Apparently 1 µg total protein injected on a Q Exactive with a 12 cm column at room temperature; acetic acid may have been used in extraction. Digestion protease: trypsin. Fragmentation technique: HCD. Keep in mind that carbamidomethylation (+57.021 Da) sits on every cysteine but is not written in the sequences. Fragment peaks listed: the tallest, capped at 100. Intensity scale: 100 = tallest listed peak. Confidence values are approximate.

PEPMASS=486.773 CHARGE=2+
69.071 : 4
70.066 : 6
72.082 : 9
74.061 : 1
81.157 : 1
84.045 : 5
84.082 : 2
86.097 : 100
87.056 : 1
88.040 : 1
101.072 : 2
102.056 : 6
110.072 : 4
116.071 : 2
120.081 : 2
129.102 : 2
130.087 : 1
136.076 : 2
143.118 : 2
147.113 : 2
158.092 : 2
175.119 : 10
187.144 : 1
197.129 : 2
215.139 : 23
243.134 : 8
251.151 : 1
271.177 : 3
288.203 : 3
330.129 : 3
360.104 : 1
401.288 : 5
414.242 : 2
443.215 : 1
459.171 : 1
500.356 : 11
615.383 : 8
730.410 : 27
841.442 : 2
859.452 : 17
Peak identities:
mz,ion
175.119,y1
288.203,y2
401.288,y3
500.356,y4
615.383,y5
730.410,y6
859.452,y7
243.134,b2
158.092,y1-NH3
271.177,y2-NH3
841.442,y7-H2O
215.139,a2
330.129,int. DDV
360.104,int. EDD
443.215,int. DDVI
459.171,int. EDDV
72.082,imm. V
84.045,imm. E-H2O
86.097,imm. L/I
88.040,imm. D
102.056,imm. E
Shortlist:
* IEDDVIIR (0.99)
Mods: none
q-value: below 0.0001
Observed mass: 971.531 Da
Residues whose order the peaks leave open: none